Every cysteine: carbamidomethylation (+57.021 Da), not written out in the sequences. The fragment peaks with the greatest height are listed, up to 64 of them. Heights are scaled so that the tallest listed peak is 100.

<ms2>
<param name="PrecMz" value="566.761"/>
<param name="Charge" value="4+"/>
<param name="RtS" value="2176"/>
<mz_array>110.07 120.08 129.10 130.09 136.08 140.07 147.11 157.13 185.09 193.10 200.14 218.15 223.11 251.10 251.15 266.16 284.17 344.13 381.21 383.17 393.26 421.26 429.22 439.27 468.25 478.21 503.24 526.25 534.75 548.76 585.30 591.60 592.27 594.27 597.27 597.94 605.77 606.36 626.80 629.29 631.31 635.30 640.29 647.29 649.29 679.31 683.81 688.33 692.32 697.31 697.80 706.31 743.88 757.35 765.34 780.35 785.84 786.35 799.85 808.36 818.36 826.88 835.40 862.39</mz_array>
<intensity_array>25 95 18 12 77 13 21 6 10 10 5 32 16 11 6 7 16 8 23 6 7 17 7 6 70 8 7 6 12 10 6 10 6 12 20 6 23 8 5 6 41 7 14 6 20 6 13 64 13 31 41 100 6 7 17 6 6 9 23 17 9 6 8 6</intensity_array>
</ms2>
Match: ETMIHNGPPHNSNFGYSYAK
Reliability: 90%
Also possible: -
Formula: C100H142N28O31S
Monoisotopic mass: 2263.0117 Da
Neutral mass: 2263.015 Da
Order taken from the database: E1-I4, N6-N13
Explained peaks:
147.11 y1
218.15 y2
381.21 y3
468.25 y4
631.31 y5
688.33 y6
835.40 y7
826.88 y15 2+
597.27 y16 3+
526.25 b14 3+
129.10 y1-H2O
130.09 y1-NH3
200.14 y2-H2O
818.36 y7-NH3
635.30 y11-H2O 2+
683.81 y12-H2O 2+
344.13 b3-H2O
594.27 b5-H2O
765.34 b7-H2O
383.17 b7-H2O 2+
862.39 b8-H2O
548.76 b10-H2O 2+
605.77 b11-H2O 2+
649.29 b12-H2O 2+
706.31 b13-H2O 2+
780.35 b14-NH3 2+
808.36 b15-H2O 2+
223.11 int YS-CO
251.10 int YS
251.15 int IH
647.29 int PPHNSN
697.31 int PHNSNF
110.07 immonium H
120.08 immonium F
136.08 immonium Y

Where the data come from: Sample origin: Homo sapiens. MS/MS fragmentation: HCD.